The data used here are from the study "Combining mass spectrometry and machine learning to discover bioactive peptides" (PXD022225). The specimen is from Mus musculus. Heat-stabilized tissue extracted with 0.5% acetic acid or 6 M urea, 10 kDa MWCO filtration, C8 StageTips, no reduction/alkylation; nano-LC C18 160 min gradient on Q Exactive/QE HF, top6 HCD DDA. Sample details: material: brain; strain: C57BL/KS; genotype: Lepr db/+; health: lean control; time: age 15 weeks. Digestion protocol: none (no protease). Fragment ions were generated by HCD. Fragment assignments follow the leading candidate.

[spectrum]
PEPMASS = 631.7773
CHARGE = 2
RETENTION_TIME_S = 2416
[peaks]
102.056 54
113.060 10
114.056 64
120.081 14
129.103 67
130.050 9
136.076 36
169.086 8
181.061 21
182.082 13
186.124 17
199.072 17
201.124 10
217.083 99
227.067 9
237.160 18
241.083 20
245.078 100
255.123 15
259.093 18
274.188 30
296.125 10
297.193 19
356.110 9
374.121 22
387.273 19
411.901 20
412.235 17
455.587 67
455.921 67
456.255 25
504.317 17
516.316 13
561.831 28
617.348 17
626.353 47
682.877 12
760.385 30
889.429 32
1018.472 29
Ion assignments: 102.056 is imm. E, 217.083 is a2, 227.067 is b2-H2O, 245.078 is b2, 274.188 is y2, 356.110 is b3-H2O, 374.121 is b3, 387.273 is y3, 516.316 is y4, 760.385 is y6, 889.429 is y7, 1018.472 is y8
Candidate peptides:
1. DEEEEDEIRV [almost certain]
Chemical formula: C50H79N13O25 | Intensity explained: 39% | Bond coverage: 6 of 9 | Observed mass: 1261.540 Da